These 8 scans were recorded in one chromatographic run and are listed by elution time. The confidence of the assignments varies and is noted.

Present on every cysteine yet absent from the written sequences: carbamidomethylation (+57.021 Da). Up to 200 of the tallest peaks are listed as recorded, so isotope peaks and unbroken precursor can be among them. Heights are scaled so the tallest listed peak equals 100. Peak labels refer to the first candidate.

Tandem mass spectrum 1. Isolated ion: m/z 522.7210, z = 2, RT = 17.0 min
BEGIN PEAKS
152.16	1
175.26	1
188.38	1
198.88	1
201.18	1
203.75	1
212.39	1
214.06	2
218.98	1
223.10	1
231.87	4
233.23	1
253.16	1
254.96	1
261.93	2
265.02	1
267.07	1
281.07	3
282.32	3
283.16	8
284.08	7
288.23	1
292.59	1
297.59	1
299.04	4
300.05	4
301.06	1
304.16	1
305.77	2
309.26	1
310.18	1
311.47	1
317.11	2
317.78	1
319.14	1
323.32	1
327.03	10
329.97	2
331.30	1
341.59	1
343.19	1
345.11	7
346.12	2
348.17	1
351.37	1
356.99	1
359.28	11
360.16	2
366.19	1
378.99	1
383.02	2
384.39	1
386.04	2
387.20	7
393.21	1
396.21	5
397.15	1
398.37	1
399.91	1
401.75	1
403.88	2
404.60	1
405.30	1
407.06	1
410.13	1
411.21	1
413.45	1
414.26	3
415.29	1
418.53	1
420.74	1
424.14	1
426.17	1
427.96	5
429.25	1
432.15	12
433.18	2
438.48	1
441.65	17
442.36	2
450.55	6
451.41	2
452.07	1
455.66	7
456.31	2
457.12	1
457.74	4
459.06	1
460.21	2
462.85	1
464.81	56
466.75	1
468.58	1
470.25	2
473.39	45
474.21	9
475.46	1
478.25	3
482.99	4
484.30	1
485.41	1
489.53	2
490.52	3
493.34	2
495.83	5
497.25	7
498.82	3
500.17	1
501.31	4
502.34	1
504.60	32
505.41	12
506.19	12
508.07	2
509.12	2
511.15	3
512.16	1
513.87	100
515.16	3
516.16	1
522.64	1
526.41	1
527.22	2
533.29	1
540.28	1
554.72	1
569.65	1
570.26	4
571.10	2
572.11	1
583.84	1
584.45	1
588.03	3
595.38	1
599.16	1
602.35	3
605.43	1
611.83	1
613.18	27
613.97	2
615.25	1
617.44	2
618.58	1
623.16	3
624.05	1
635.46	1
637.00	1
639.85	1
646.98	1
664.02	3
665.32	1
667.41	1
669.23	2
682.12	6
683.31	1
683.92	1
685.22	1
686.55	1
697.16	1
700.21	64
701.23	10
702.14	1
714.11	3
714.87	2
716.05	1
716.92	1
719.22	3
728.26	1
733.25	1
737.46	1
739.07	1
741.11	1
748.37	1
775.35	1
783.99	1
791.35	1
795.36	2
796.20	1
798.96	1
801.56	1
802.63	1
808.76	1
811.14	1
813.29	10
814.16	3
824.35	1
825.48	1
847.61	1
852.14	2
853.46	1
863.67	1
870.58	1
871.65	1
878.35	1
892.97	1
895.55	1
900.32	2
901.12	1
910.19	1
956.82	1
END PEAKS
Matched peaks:
359.28,y3 +PSR
613.18,y5 +SS(+79.97)
700.21,y6 +S
813.29,y7 +I
900.32,y8 +S
345.11,b4
432.15,b5 +S
508.07,y4-H2O
515.16,y5-H3PO4
602.35,y6-H3PO4
682.12,y6-H2O
795.36,y7-H2O
441.65,y8-H2O^2
214.06,b3-H2O
327.03,b4-H2O
317.11,a4
473.39,precursor-H3PO4^2
513.87,precursor-H2O^2
360.16,y3 M+1
433.18,b5 M+1
516.16,y5-H3PO4 M+1
683.31,y6-H2O M+1
701.23,y6 M+1
796.20,y7-H2O M+1
814.16,y7 M+1
Possible sequences:
1. SGSISSS(+79.97)PSR, probability 0.90
2. SGSISS(+79.97)SPSR, probability 0.10
The peaks do not settle the modification site.
Cleavages seen: 5 of 9; Species: Mus musculus

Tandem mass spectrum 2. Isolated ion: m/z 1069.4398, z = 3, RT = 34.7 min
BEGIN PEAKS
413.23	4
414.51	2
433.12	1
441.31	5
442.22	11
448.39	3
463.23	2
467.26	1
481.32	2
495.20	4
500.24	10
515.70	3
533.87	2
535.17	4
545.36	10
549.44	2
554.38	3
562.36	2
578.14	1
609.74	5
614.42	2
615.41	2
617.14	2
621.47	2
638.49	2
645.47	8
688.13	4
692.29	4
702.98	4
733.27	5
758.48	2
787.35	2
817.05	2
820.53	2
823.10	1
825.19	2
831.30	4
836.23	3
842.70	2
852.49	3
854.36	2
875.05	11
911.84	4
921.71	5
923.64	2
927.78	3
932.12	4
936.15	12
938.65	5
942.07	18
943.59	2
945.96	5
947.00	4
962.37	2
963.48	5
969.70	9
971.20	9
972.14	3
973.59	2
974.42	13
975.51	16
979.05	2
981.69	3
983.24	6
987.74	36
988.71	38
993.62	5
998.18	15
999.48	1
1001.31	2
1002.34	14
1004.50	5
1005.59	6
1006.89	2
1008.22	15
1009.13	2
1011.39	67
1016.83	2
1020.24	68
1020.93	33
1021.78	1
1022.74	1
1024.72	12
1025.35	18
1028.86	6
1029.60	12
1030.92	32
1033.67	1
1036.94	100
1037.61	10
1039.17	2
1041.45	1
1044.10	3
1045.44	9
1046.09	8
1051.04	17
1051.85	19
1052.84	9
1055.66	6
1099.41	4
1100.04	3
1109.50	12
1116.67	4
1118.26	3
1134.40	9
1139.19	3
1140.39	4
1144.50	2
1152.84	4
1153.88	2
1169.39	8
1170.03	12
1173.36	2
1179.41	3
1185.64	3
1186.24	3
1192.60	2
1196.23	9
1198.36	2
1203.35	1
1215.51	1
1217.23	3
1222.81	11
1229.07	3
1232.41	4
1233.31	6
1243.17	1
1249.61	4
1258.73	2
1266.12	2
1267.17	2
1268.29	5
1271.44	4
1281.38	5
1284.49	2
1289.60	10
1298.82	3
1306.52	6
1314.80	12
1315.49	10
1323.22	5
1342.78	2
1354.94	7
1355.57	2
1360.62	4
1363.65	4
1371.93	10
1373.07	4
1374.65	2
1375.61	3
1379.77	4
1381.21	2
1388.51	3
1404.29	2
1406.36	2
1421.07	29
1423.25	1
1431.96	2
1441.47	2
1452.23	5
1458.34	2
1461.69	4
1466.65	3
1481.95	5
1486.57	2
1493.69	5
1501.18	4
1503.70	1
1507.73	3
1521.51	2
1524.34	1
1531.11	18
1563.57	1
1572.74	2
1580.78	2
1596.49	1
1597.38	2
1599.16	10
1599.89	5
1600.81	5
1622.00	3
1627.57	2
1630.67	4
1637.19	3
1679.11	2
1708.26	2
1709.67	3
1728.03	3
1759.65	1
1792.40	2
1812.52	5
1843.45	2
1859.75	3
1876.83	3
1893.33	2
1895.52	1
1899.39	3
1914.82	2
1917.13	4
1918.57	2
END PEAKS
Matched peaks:
448.39,y4
692.29,y6 +ED
1289.60,y12
645.47,y12^2
875.05,y16^2
987.74,y18^2 +PE
1045.44,y19^2 +N
1315.49,y25^2
1421.07,y27^2 +PD
1008.22,y28^3 +T(+79.97)
1118.26,b11
1232.41,b12 +N
1222.81,y24-H3PO4^2
1020.24,b11-H3PO4
1134.40,b12-H3PO4
1360.62,b14-H3PO4
1374.65,b27-H3PO4^2
545.36,y10^2 or y5-H2O
1036.94,precursor-H3PO4^3
Possible sequences:
1. ALT(+79.97)PDSAS(+79.97)SGANPESQEDAETPAKEDSDVK, probability 0.40
2. ALT(+79.97)PDS(+79.97)ASSGANPESQEDAETPAKEDSDVK, probability 0.25
3. ALT(+79.97)PDSASS(+79.97)GANPESQEDAETPAKEDSDVK, probability 0.25
The peaks do not settle the modification site.
Species: Mus musculus

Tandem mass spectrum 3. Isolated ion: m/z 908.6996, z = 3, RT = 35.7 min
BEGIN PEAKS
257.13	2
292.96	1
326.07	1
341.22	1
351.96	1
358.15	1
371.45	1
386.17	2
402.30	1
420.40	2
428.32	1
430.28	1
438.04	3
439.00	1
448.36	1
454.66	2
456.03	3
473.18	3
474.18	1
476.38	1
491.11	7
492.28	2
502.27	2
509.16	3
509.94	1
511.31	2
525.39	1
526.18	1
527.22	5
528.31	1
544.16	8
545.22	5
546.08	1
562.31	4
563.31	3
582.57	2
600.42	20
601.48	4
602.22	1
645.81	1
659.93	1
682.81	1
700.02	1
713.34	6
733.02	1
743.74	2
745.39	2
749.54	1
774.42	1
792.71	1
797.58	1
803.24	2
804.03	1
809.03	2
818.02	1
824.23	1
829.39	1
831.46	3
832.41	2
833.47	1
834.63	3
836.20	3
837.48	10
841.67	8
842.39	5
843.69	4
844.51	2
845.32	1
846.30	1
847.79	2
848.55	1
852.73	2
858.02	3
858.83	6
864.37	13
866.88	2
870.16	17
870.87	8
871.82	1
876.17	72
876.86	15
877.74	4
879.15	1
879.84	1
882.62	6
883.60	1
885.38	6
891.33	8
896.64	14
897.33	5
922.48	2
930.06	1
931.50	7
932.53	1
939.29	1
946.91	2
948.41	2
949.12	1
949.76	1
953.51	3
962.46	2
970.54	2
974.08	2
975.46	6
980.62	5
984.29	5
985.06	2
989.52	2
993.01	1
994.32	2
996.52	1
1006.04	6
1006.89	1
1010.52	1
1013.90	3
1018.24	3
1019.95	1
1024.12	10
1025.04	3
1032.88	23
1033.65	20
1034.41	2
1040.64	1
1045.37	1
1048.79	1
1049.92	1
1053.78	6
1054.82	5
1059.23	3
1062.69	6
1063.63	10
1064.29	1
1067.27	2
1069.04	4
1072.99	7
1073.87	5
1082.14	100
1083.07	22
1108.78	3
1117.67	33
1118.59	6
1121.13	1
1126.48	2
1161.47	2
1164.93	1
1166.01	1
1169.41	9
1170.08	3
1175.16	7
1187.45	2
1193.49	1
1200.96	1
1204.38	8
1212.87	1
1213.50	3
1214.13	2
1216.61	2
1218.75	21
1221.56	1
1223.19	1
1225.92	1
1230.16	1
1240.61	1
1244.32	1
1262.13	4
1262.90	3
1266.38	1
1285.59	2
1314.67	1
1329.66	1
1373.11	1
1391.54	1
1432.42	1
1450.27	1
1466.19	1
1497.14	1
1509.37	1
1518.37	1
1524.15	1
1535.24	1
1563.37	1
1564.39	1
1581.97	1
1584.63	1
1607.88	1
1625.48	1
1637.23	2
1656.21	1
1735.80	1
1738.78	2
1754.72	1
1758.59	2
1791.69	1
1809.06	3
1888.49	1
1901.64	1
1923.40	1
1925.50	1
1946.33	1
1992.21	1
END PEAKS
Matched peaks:
600.42,y5
713.34,y6 +I
842.39,y7 +E
1082.14,y18^2
1117.67,y19^2 +A
1175.16,y20^2 +D
1218.75,y21^2 +S
1262.13,y22^2 +S
841.67,y22^3
491.11,b5
562.31,b6 +A
257.13,y2-H2O
953.51,y8-NH3
891.33,y15-H3PO4^2
1032.88,y18-H3PO4^2
1169.41,y21-H3PO4^2
473.18,b5-H2O
544.16,b6-H2O
1013.90,b19-H3PO4^2
876.17,precursor-H3PO4^3
474.18,b5-H2O M+1
492.28,b5 M+1
601.48,y5 M+1
Possible sequences:
1. SNSSDAPGEESS(+79.97)S(+79.97)ETEKEIPVEQK, probability 0.35
2. SNSSDAPGEESS(+79.97)SET(+79.97)EKEIPVEQK, probability 0.15
3. SNSSDAPGEES(+79.97)SS(+79.97)ETEKEIPVEQK, probability 0.15
4. SNSSDAPGEESSS(+79.97)ET(+79.97)EKEIPVEQK, probability 0.10
The peaks do not settle the modification site.

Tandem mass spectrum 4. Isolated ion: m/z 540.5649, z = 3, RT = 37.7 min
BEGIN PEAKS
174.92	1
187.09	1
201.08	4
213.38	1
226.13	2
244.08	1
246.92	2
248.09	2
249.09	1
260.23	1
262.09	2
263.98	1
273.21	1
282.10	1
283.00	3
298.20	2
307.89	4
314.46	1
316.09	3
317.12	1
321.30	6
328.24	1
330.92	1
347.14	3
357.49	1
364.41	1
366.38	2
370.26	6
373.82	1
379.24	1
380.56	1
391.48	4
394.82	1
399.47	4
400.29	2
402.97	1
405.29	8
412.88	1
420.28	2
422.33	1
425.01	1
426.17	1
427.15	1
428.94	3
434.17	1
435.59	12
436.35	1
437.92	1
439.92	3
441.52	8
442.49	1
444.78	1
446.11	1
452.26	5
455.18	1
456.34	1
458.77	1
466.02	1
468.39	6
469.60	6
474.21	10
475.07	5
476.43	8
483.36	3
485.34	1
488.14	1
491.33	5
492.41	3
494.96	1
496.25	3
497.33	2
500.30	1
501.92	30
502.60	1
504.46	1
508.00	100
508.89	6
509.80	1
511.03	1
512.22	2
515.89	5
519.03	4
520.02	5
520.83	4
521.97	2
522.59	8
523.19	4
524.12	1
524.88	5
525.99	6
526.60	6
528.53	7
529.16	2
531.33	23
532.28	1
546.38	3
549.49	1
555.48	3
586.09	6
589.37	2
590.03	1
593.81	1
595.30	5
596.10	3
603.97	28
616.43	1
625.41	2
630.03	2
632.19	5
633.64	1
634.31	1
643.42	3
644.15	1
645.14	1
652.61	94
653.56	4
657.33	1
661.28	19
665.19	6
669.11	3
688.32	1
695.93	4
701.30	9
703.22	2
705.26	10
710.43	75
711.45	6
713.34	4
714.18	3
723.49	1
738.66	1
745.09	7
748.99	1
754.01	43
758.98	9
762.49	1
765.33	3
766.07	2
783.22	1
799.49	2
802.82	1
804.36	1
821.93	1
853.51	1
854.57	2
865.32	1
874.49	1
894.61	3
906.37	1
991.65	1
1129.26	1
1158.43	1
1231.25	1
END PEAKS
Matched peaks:
652.61,y11^2
435.59,y11^3
710.43,y12^2 +D
474.21,y12^3
754.01,y13^2 +S
201.08,b2 +IS
316.09,b3 +D
555.48,y10-H3PO4^2
661.28,y12-H3PO4^2
701.30,y12-H2O^2
705.26,y13-H3PO4^2
298.20,b3-H2O
441.52,b8^2 or y12-H3PO4^3
603.97,y11-H3PO4^2 or y10^2
508.00,precursor-H3PO4^3
Possible sequences:
1. ISDPLTSS(+79.97)PGRS(+79.97)SR, probability 0.60
2. ISDPLTSS(+79.97)PGRSS(+79.97)R, probability 0.30
The peaks do not settle the modification site.
Species: Mus musculus

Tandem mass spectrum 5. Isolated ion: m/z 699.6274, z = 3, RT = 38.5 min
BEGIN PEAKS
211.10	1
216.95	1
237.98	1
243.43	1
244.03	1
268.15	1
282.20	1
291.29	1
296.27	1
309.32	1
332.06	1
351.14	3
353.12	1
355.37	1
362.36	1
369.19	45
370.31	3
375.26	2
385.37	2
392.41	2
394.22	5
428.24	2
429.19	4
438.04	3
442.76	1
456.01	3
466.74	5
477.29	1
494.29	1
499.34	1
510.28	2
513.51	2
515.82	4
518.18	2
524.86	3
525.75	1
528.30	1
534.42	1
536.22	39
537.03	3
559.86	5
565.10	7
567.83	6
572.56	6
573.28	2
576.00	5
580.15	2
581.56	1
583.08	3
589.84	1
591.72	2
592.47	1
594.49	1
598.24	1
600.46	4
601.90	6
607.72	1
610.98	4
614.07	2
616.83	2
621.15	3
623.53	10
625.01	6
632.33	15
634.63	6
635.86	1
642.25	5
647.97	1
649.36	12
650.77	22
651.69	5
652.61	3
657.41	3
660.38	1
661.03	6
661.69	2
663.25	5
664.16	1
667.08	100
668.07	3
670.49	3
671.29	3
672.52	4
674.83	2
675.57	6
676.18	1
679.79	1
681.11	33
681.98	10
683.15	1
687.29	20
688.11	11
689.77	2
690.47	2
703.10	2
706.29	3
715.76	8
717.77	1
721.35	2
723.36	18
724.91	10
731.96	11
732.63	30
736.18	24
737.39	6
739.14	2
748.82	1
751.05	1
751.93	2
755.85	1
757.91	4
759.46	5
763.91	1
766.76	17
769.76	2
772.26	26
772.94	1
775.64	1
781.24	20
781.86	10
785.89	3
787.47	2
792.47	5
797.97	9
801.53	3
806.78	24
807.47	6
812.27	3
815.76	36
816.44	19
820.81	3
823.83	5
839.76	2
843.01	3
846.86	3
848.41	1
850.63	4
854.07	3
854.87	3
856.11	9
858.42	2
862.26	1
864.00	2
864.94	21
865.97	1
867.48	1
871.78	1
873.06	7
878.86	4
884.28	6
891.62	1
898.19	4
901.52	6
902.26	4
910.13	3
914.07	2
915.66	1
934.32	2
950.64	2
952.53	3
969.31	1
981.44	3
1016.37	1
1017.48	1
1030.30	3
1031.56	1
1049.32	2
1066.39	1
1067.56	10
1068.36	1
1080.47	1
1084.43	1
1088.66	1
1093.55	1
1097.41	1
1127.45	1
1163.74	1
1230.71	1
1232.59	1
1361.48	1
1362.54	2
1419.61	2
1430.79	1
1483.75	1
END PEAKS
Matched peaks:
369.19,y3 +PPR
536.22,y4 +S(+79.97)
649.36,y5 +L
736.18,y6 +S
952.53,y8 +SE
1067.56,y9 +D
723.36,y12^2 +SYQ
766.76,y13^2 +S
565.10,b4
902.26,b7 +SSY
1030.30,b8 +Q
515.82,b8^2
681.11,b11^2 +DSE
724.91,b12^2 +S
781.24,b13^2 +L
864.94,b14^2 +S(+79.97)
518.18,y4-H2O
721.35,b6-H2O
466.74,b8-H3PO4^2
567.83,b10-H3PO4^2
715.76,b12-H2O^2
732.63,b13-H3PO4^2
772.26,b13-H2O^2
815.76,b14-H3PO4^2
632.33,b11-H3PO4^2 or y5-NH3
667.08,precursor-H3PO4^3
537.03,y4 M+1
1068.36,y9 M+1
Possible sequences:
1. RLS(+79.97)QSSYQDSESLS(+79.97)PPR, probability 0.50
2. RLSQSS(+79.97)YQDSESLS(+79.97)PPR, probability 0.25
3. RLSQS(+79.97)SYQDSESLS(+79.97)PPR, probability 0.25
The peaks do not settle the modification site.
Species: Mus musculus

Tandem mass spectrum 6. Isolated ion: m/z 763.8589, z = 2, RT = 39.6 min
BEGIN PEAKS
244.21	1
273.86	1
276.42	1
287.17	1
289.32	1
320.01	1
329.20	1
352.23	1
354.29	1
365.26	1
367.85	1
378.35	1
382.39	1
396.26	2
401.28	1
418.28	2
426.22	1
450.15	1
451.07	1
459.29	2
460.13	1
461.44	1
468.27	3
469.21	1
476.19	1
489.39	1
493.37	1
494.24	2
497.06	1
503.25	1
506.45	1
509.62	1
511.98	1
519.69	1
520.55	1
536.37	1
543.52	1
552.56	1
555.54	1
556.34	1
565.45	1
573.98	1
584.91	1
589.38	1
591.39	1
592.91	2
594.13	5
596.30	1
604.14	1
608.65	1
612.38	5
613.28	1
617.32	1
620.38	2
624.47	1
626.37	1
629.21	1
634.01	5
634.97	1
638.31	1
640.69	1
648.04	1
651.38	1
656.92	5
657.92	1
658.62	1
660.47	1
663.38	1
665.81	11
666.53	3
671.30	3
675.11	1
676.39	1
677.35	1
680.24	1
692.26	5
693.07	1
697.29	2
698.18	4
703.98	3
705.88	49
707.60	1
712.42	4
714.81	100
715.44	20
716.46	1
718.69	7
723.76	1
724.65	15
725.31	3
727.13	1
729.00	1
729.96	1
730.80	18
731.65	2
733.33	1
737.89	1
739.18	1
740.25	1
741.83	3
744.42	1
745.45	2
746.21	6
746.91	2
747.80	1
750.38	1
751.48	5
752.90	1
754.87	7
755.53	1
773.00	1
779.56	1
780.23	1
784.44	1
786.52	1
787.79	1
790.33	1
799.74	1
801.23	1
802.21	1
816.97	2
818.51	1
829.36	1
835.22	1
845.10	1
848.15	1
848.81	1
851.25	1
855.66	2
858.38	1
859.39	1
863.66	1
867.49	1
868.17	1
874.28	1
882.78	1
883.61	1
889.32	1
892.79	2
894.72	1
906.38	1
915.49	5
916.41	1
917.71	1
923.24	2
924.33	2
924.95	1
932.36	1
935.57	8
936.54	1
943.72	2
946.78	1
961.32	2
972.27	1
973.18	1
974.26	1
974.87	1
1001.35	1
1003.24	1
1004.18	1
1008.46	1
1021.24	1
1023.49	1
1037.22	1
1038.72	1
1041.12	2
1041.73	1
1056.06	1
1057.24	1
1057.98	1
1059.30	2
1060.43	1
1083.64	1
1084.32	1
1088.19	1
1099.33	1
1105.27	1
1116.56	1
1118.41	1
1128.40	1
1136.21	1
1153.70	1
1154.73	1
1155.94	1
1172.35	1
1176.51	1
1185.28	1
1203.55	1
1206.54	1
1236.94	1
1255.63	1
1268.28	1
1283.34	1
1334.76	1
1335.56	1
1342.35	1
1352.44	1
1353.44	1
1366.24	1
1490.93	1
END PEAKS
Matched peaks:
468.27,y4
612.38,y6 +GS
725.31,y7 +I
935.57,y9 +PI
915.49,b7
1059.30,b9 +GS
671.30,b5-H2O
714.81,precursor-H3PO4^2
754.87,precursor-H2O^2
469.21,y4 M+1
613.28,y6 M+1
916.41,b7 M+1
936.54,y9 M+1
1060.43,b9 M+1
Possible sequences:
1. RS(+79.97)TS(+79.97)PIIGSPPVR, probability 0.60
2. RST(+79.97)S(+79.97)PIIGSPPVR, probability 0.30
3. RS(+79.97)T(+79.97)SPIIGSPPVR, probability 0.05
The peaks do not settle the modification site.
Species: Mus musculus

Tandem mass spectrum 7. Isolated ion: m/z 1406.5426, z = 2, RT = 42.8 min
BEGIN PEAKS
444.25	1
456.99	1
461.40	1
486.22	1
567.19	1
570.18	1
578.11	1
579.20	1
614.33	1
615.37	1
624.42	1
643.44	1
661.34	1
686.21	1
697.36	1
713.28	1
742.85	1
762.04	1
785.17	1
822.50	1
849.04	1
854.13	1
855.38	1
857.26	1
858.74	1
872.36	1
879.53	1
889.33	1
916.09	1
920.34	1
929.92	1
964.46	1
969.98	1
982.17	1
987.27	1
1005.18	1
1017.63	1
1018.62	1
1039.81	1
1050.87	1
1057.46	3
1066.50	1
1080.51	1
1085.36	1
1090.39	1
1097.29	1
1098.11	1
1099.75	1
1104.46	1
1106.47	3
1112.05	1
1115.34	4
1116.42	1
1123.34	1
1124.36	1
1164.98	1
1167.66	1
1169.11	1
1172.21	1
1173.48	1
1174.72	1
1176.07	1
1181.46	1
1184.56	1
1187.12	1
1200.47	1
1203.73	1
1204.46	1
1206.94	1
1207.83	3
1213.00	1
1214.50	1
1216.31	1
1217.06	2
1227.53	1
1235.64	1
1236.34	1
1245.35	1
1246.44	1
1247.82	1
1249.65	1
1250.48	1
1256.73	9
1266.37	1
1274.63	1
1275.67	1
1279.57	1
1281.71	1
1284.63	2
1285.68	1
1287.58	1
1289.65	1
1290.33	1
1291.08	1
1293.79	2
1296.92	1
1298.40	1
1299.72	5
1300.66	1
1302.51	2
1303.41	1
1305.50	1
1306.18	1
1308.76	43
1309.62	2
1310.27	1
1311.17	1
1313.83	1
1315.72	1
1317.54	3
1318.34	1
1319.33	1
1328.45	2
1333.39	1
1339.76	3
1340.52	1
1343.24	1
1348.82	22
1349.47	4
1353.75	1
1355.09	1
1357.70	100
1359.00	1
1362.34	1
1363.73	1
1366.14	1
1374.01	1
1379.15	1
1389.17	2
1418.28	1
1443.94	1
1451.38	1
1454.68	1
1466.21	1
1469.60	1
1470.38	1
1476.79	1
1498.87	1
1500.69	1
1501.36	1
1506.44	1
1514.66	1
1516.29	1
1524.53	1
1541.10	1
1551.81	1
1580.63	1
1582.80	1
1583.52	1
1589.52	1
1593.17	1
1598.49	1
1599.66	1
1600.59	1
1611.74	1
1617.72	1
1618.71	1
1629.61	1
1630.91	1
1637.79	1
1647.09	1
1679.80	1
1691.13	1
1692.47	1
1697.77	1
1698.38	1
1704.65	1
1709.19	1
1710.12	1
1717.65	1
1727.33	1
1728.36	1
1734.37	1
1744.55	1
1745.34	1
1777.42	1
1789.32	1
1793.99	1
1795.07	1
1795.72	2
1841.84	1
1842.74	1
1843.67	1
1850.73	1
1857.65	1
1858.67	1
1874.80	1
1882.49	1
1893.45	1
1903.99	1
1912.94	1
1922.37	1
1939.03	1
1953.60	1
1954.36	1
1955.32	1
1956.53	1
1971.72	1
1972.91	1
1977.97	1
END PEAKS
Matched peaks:
1115.34,y18^2
1256.73,y21-H3PO4^2
1057.46,a9
1357.70,precursor-H3PO4^2
Possible sequences:
1. SDVS(+79.97)DQEEDEES(+79.97)ERCPVSINLSK, probability 0.65
2. S(+79.97)DVSDQEEDEES(+79.97)ERCPVSINLSK, probability 0.20
The peaks do not settle the modification site.
Species: Mus musculus

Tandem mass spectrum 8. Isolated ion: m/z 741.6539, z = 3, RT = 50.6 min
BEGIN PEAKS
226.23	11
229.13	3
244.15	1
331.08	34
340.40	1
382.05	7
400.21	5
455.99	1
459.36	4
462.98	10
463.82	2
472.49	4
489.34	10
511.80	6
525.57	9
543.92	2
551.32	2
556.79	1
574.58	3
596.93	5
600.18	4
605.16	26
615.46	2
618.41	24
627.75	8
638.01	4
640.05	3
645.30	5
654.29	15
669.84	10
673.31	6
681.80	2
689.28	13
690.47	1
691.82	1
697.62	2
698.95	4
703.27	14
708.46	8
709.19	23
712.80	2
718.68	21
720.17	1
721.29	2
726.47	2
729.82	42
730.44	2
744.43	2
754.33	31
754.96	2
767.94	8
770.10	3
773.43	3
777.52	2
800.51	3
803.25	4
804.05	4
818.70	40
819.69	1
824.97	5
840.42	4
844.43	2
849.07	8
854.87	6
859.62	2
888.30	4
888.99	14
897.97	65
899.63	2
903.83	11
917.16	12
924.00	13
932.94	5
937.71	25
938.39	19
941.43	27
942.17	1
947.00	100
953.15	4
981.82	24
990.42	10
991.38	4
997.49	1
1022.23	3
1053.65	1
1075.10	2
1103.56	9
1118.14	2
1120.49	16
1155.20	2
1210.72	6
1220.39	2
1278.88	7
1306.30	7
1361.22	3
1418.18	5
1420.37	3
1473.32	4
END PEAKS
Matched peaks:
331.08,y3 +SPK
489.34,y5 +AS
618.41,y6 +E
689.28,y7 +A
917.16,y9 +VE
459.36,y9^2
1103.56,y11 +GE
673.31,y13^2 +LE
1120.49,b10
1306.30,b12 +GE
703.27,b13^2 +V
767.94,b14^2 +E
803.25,b15^2 +A
903.83,b17^2 +EA
947.00,b18^2 +S
226.23,y2-H2O
400.21,y4-H2O
511.80,b10-H3PO4^2
605.16,b12-H3PO4^2
718.68,b14-H3PO4^2
754.33,b15-H3PO4^2
897.97,b18-H3PO4^2
941.43,b19-H3PO4^2
818.70,b16-H3PO4^2 or y8
981.82,b19-H2O^2 or b19-NH3^2
990.42,b19^2 or b20-H3PO4^2
709.19,precursor-H3PO4^3
690.47,y7 M+1
Possible sequences:
1. SS(+79.97)KAS(+79.97)LGSLEGEVEAEASSPK, probability 0.30
2. S(+79.97)SKAS(+79.97)LGSLEGEVEAEASSPK, probability 0.20
3. SS(+79.97)KASLGS(+79.97)LEGEVEAEASSPK, probability 0.15
4. S(+79.97)S(+79.97)KASLGSLEGEVEAEASSPK, probability 0.15
The peaks do not settle the modification site.

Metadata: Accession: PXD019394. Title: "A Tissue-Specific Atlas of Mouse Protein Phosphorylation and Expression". The sample derives from Mus musculus. Sample conditions: run type: fraction series; material: testis; extract: phosphopeptides, SCX-IMAC enrichment; fraction: 5. Proteolysis: trypsin. The instrument in this experiment was LTQ Orbitrap; ions were fragmented by CID. Fragments were measured at unit resolution, so match them within 0.5 m/z.